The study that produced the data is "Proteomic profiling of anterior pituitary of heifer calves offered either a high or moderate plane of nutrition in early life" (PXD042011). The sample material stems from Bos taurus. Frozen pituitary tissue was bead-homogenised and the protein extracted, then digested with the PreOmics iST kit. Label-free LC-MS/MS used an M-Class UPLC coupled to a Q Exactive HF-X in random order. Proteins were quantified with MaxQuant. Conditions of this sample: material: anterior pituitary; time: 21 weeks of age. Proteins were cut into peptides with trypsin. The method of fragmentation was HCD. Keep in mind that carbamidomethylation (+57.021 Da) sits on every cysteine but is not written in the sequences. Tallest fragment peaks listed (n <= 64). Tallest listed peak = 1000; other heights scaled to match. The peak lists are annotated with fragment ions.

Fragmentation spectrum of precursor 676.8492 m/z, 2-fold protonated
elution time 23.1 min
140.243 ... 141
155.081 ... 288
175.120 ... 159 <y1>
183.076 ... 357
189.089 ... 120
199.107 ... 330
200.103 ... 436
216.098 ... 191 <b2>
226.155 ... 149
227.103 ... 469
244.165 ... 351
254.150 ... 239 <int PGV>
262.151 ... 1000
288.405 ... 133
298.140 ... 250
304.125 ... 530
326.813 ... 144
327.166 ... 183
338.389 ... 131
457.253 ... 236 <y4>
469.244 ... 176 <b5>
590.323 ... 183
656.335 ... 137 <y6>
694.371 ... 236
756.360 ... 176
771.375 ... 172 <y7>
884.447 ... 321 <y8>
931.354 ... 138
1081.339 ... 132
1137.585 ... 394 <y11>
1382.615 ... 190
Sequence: SQPGVLDAQPGQR (0.99)
Modifications: none
Formula: C56H93N19O20
Theoretical neutral mass: 1351.6844 Da
Matched intensity: 25%
Backbone bonds with an ion: 6 of 12
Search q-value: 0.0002
From protein: Papilin (PAPLN, A0AAA9RVQ1)
Measured neutral mass: 1351.684 Da
Residues whose order the peaks leave open: S1-Q2, P3-V5, A8-Q9, P10-Q12